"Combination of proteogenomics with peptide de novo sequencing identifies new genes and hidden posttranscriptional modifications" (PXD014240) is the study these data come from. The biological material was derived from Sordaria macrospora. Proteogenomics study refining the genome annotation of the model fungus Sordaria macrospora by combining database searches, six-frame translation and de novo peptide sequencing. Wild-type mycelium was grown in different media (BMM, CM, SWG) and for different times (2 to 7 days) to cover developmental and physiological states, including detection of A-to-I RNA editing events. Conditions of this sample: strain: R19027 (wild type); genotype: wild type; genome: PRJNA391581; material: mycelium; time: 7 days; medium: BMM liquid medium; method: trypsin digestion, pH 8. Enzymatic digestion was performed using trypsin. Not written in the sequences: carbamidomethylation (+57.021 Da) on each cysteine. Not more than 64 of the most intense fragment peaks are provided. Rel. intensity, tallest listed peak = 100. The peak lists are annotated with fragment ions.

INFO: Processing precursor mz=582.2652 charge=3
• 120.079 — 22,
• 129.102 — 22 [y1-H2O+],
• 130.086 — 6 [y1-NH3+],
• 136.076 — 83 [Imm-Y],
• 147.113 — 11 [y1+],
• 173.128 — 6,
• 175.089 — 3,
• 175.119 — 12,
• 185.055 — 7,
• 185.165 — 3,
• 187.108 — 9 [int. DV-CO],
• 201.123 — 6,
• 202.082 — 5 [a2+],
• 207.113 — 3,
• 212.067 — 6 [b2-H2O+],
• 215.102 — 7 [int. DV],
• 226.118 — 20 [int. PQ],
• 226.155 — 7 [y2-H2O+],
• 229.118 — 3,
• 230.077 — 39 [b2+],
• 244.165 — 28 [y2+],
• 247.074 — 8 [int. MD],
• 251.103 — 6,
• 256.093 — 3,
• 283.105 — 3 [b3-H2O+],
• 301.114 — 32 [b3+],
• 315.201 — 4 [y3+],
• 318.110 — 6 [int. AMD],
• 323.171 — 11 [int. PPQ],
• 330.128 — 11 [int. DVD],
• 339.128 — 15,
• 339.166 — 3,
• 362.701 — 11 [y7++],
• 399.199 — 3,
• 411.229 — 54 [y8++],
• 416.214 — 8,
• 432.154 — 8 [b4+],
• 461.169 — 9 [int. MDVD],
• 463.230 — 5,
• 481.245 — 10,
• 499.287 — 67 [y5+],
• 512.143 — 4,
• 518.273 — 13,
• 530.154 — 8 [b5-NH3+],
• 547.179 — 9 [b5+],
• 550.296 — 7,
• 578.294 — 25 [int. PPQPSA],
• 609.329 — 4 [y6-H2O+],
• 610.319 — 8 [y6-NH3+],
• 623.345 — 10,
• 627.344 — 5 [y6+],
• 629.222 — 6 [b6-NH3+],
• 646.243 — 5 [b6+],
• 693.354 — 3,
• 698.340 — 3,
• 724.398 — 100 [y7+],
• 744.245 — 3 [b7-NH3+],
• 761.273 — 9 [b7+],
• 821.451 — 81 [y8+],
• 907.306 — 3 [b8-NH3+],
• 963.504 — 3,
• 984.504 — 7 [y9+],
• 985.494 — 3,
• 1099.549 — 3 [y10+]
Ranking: {"DNAMDVDYPPQPSAPK": "near certain, 99%"}
Modifications: none; Chemical formula: C75H113N19O27S; Calculated monoisotopic mass: 1743.7774 Da; Explained intensity: 82%; Bonds covered: 13 of 15; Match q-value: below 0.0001; Organism: Sordaria macrospora; Observed mass: 1743.774 Da